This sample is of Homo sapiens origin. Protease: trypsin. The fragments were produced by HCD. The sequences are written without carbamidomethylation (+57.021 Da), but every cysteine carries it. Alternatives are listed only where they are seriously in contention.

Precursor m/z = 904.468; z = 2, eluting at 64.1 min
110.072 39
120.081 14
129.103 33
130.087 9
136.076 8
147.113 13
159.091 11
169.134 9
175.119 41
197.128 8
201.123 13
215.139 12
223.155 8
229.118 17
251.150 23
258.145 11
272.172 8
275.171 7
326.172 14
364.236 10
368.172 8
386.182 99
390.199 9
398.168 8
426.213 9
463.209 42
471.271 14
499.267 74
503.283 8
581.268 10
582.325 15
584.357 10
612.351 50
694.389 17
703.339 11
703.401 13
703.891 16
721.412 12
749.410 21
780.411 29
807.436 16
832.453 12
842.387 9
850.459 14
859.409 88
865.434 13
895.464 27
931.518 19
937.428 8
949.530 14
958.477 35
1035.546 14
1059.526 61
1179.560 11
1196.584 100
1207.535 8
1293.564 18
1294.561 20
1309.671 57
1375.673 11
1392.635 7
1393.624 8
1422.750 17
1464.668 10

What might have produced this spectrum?
TFHLLHTVPALDQCR
Estimated confidence: 99%

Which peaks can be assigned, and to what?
[(175.119, "y1+"), (463.209, "y3+"), (859.409, "y7+"), (958.477, "y8+"), (1059.526, "y9+"), (1196.584, "y10+"), (1309.671, "y11+"), (1422.750, "y12+"), (780.411, "y13++"), (386.182, "b3+"), (499.267, "b4+"), (612.351, "b5+"), (749.410, "b6+"), (850.459, "b7+"), (949.530, "b8+"), (842.387, "y7-NH3+"), (1179.560, "y10-NH3+"), (368.172, "b3-H2O+"), (832.453, "b7-H2O+"), (931.518, "b8-H2O+"), (471.271, "a4+"), (584.357, "a5+"), (721.412, "a6+"), (895.464, "p-H2O++"), (169.134, "internal-VP-CO"), (197.128, "internal-VP"), (201.123, "internal-TV"), (223.155, "internal-HL-CO"), (229.118, "internal-LD"), (251.150, "internal-HL"), (364.236, "internal-HLL"), (110.072, "imm. H"), (120.081, "imm. F")]

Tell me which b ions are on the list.
b3, b4, b5, b6, b7 and b8.

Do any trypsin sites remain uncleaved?
None present.

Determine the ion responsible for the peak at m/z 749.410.
m/z 749.410 is labelled b6+, which refers to the first 6 residues (TFHLLH), charge 1+.